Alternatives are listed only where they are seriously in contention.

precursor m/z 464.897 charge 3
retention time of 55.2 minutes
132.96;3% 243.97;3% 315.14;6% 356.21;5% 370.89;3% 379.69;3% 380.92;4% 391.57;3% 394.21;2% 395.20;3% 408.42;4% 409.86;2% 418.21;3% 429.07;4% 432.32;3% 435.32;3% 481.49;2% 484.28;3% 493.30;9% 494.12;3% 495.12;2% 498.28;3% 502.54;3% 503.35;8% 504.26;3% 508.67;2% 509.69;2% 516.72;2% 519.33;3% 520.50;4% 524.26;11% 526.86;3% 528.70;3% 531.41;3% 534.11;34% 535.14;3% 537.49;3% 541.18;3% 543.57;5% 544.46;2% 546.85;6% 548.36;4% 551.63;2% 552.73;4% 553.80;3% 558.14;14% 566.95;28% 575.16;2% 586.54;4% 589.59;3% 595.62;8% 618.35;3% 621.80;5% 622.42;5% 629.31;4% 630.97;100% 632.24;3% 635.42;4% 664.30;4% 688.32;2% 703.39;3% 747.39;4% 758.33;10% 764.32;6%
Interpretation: DKANEAEKVFGAN 0.99
Mods: none; Formula: C59H93N17O22; Explained intensity: 44%; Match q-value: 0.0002; Source protein: Sulfate adenylyltransferase (sua1, P78937); Observed mass: 1391.669 Da; Order not shown by the fragments: D1-E5, K8-V9, G11-A12
Assignments:
- 132.96: y1+
- 493.30: b9++
- 558.14: b5+
- 566.95: b10++
- 629.31: b6+
- 630.97: b12++
- 635.42: y6+
- 758.33: b7+
- 764.32: y7+

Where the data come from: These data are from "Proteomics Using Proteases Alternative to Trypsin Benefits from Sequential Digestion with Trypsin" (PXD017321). Sampled organism(s): Schizosaccharomyces pombe OY26. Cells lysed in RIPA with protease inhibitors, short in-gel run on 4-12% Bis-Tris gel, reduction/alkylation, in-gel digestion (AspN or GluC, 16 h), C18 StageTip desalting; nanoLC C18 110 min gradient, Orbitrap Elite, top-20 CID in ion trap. Sample details: strain: oy26; material: whole cell lysate; extract: in-gel digest with AspN. The proteins had been digested by Asp-N. The instrument was LTQ Orbitrap Elite, and the fragmentation method was CID. MS2 resolution: low (0.5 m/z tolerance).